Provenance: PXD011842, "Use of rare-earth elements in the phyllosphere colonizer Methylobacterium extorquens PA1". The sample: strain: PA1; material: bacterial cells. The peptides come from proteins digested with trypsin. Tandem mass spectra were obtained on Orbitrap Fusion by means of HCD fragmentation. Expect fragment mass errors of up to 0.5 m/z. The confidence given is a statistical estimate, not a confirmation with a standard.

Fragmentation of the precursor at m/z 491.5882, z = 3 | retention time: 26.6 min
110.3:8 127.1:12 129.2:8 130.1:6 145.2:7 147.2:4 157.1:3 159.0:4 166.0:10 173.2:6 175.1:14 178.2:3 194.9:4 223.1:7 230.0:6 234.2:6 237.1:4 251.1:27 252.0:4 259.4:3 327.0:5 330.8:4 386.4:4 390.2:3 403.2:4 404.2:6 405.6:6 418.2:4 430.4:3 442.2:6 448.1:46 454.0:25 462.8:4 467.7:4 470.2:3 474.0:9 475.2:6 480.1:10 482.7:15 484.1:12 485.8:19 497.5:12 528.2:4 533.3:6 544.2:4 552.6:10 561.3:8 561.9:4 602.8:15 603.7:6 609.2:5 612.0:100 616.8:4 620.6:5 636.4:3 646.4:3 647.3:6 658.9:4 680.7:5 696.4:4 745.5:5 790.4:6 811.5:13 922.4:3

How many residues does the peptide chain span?
13 amino acid residues.

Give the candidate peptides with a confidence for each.
LHTQWAGGSFGRR
Certainty: confident
Other possibilities: -

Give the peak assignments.
H immonium	110.3
W immonium	159.0
y2²⁺	166.0
y1	175.1
a2	223.1
b2	251.1
y8²⁺	404.2
y12-H2O³⁺	448.1
y12³⁺	454.0
b4	480.1
parent-H2O³⁺	485.8
y9²⁺	497.5
y10²⁺	561.3
y11-H2O²⁺	602.8
y11²⁺	612.0

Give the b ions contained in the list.
b2 and b4.

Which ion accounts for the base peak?
m/z 612.0 = y11²⁺; the last 11 residues (TQWAGGSFGRR), charge 2+.